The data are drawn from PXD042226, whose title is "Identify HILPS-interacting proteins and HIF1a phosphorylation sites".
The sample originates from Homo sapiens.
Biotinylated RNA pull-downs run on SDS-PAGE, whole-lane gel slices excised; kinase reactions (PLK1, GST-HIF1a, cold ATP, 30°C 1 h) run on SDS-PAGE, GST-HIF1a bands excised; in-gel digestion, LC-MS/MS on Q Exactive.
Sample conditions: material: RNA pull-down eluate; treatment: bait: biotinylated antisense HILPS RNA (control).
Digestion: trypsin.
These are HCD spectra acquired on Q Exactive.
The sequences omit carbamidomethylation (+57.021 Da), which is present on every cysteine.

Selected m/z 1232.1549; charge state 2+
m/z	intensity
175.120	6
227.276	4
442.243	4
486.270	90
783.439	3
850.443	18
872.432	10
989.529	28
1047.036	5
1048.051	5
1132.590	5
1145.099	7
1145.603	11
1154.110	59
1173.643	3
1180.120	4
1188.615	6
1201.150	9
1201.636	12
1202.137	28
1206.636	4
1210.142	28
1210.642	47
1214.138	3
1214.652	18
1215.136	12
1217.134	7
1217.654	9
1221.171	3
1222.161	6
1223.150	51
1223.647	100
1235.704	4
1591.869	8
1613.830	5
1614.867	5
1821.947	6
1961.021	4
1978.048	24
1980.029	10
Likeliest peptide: TLRDPSLPLLELQDIMTSVSGR and a sodium ion in place of a proton (+21.982 Da), position not fixed by the fragments [0.40] / anything else [0.60]
Matched peaks: p-NH3++ = 1223.647, b4 = 486.270, p-H2O++ = 1223.150, y18++ = 989.529, y18 = 1978.048, y8 = 850.443, b21++ isotope = 1145.603, b21++ = 1145.099, y1 = 175.120, y19++ = 1047.036, y18-NH3 = 1961.021, b11 = 1235.704, b7 = 783.439